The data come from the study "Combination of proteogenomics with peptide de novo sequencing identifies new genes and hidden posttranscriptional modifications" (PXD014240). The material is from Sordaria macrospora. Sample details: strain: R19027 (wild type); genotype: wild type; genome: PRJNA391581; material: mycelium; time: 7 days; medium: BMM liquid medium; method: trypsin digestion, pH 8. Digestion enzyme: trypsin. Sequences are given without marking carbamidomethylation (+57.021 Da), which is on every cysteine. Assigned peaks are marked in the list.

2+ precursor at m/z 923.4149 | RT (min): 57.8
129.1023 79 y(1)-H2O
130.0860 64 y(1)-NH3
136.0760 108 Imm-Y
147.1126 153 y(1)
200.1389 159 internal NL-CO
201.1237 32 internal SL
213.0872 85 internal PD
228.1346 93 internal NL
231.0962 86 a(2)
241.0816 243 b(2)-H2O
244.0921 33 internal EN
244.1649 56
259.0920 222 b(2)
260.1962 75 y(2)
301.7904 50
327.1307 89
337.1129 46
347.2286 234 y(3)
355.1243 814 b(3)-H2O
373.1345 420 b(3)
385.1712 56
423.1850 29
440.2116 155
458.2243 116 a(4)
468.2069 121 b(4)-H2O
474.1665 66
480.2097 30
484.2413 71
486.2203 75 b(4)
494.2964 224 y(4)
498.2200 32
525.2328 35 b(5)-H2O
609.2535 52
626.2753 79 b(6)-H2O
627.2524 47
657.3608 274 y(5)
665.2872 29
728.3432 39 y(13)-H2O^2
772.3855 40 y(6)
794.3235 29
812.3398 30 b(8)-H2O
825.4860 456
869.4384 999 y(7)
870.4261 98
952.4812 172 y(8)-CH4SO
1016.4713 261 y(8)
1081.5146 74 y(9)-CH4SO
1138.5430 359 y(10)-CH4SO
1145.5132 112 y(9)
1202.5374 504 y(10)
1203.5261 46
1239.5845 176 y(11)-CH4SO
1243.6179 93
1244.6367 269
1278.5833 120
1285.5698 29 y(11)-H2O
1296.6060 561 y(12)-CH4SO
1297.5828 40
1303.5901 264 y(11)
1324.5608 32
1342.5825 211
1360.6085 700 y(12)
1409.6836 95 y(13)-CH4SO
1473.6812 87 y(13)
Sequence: EENLGTGEM(+15.99)PDYFSLK - high
Modifications: oxidation on M9
Chemical formula: C80H120N18O30S
Monoisotopic mass: 1844.8138 Da
Precursor error: +0.8 ppm
Explained intensity: 79%
Bond coverage: 14 of 15
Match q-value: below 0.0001
Taxon: Sordaria macrospora
Observed mass: 1844.815 Da
Stretches of unproven order: none